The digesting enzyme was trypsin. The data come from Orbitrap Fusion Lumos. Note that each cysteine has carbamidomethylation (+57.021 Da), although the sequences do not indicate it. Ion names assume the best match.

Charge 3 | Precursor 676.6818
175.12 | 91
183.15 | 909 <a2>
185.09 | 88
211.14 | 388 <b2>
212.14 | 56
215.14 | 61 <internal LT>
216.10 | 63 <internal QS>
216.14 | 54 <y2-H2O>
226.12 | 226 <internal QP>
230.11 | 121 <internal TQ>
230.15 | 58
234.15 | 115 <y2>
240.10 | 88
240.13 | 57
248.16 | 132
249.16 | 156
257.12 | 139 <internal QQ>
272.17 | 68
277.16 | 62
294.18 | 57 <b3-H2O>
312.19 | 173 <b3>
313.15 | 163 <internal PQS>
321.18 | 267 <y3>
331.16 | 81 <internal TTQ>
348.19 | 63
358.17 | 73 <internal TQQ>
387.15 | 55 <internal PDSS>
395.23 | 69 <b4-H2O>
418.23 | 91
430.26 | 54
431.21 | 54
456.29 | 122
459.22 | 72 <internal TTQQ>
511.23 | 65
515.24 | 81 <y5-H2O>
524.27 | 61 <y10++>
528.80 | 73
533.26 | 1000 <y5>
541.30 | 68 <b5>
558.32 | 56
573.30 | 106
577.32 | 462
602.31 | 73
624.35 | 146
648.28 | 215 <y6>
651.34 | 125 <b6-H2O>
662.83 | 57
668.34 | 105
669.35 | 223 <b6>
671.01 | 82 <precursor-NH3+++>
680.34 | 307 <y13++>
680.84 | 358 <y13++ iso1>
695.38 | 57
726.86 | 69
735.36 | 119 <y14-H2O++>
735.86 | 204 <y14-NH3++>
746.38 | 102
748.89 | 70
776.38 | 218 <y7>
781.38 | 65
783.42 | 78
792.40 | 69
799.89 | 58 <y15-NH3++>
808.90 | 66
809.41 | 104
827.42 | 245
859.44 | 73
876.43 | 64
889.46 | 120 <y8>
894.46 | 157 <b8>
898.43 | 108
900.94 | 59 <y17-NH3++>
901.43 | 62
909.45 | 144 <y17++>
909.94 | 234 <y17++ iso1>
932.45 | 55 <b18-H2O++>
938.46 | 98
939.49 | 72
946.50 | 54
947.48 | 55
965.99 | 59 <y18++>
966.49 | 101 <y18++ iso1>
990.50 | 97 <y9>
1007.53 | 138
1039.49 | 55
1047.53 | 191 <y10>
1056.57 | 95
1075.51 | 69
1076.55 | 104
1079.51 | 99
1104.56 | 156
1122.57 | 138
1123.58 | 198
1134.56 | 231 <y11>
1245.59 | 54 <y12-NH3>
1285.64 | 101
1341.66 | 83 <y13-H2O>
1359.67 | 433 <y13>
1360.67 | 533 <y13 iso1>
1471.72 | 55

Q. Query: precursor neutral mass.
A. Mass (neutral) 2027.024 Da, computed as (m/z − 1.00728) × 3.

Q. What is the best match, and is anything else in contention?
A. PLTTQQPQSGTLKDPDSSK (99%)

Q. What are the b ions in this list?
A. b2, b3, b5, b6 and b8.